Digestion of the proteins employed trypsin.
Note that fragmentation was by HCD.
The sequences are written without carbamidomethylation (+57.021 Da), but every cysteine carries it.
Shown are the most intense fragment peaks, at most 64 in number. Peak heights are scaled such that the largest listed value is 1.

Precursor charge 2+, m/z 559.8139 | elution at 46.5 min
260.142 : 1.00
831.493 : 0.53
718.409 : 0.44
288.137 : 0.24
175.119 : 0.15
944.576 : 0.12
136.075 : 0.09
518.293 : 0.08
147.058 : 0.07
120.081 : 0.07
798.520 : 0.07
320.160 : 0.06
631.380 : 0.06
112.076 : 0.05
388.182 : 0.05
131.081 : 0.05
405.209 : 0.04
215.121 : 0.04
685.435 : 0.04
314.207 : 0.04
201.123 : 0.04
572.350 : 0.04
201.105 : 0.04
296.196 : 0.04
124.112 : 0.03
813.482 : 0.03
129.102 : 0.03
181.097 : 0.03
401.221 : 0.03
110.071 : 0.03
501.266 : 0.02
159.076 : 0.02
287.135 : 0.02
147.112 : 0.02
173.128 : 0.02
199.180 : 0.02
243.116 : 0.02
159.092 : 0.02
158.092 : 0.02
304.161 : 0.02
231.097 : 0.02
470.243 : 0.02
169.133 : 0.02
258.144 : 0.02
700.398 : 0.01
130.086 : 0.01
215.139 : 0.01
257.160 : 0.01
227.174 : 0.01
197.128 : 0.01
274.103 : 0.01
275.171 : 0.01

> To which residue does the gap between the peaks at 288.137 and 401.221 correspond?
A residue mass of 113.084, that of leucine or isoleucine (L/I), matches the observed gap of 113.084.

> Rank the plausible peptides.
1) [+43.0058]-MLISILTER: almost certain, 99%

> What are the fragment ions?
175.119 -> y1, 304.161 -> y2, 405.209 -> y3, 518.293 -> y4, 631.380 -> y5, 718.409 -> y6, 831.493 -> y7, 944.576 -> y8, 288.137 -> b2, 401.221 -> b3, 158.092 -> y1-NH3, 287.135 -> y2-NH3, 388.182 -> y3-NH3, 501.266 -> y4-NH3, 700.398 -> y6-H2O, 813.482 -> y7-H2O, 470.243 -> b4-H2O, 147.058 -> a1, 260.142 -> a2, 173.128 -> IS-CO internal, 197.128 -> LT-H2O internal, 199.180 -> LI-CO internal, 201.123 -> IS internal, 215.139 -> LT internal, 227.174 -> LI internal, 231.097 -> TE internal, 296.196 -> LIS-H2O internal, 314.207 -> LIS internal

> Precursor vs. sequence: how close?
With a calculated m/z of 559.8155, the error comes to -2.9 ppm.